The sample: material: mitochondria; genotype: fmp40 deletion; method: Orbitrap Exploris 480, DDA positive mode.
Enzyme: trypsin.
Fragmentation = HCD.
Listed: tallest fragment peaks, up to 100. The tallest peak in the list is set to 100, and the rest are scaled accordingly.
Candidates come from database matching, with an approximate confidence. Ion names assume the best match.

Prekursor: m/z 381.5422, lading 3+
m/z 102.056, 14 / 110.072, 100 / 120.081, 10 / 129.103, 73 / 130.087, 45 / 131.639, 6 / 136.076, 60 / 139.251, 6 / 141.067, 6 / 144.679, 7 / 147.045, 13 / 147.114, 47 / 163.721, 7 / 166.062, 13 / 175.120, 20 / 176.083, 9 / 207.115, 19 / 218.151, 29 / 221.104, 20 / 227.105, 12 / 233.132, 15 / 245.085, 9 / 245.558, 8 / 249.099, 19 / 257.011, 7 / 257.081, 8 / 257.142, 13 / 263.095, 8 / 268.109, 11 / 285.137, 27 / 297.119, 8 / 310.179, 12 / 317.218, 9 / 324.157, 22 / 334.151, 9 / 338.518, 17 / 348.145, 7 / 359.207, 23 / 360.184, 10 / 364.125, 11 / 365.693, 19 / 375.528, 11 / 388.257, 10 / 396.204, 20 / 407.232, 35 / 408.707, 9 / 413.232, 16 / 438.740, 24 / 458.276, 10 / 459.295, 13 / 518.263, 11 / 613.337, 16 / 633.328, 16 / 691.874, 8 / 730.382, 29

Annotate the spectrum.
147.114 -> y1 +K; 310.179 -> y2 +Y; 407.232 -> y3 +P; 633.328 -> y5 +PE; 730.382 -> y6 +P; 365.693 -> y6++; 413.232 -> b3 +KFH; 129.103 -> y1-H2O; 130.087 -> y1-NH3; 518.263 -> y4-H2O; 396.204 -> b3-NH3; 360.184 -> b6-NH3++; 408.707 -> b7-NH3++; 227.105 -> int. PE; 257.142 -> int. FH-CO; 285.137 -> int. FH; 324.157 -> int. PPE; 102.056 -> immonium E; 110.072 -> immonium H; 120.081 -> immonium F; 136.076 -> immonium Y

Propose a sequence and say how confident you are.
KFHPPEPYK
Confidence: 90%

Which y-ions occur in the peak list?
y1, y2, y3, y5 and y6.

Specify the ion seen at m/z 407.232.
m/z 407.232 represents y3, namely the last 3 residues (PYK), charge 1+.